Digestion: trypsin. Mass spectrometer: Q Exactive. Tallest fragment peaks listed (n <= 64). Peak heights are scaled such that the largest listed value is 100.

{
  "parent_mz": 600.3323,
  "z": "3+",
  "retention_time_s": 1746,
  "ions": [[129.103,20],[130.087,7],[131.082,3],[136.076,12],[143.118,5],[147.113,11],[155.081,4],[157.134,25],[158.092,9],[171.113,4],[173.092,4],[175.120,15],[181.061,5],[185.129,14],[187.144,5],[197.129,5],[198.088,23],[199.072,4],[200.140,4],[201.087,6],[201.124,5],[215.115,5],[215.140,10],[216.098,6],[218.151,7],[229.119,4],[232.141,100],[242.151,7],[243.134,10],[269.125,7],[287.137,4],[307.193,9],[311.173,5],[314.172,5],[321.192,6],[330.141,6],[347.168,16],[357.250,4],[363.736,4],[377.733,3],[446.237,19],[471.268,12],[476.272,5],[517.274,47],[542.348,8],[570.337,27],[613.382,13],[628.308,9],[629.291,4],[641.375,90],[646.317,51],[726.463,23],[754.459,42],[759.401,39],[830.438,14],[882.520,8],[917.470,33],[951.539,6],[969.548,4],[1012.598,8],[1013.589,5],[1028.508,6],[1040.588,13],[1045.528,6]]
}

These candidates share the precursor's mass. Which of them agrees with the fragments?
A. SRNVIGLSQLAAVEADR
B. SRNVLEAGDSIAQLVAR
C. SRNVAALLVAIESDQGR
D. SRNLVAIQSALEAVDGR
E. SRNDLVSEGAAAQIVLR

Choice D, SRNLVAIQSALEAVDGR. Ion matches (b and y): 2 for A, 2 for B, 2 for C, 19 for D and 1 for E.

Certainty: 0.99
Labelled peaks: 175.120: y1, 232.141: y2, 347.168: y3, 446.237: y4, 517.274: y5, 646.317: y6, 759.401: y7, 830.438: y8, 917.470: y9, 1045.528: y10, 471.268: b4, 570.337: b5, 641.375: b6, 321.192: b6 2+, 754.459: b7, 377.733: b7 2+, 882.520: b8, 969.548: b9, 1040.588: b10, 158.092: y1-NH3, 215.115: y2-NH3, 330.141: y3-NH3, 628.308: y6-H2O, 629.291: y6-NH3, 1028.508: y10-NH3, 951.539: b9-H2O, 476.272: b9-H2O 2+, 613.382: a6, 726.463: a7, 1012.598: a10, 143.118: int(VA-CO), 157.134: int(AI-CO), 171.113: int(VA), 173.092: int(EA-CO), 185.129: int(AI), 198.088: int(QS-H2O), 201.087: int(EA), 215.140: int(LE-CO), 216.098: int(QS), 242.151: int(IQ), 243.134: int(LE), 269.125: int(QSA-H2O), 287.137: int(QSA), 314.172: int(ALE)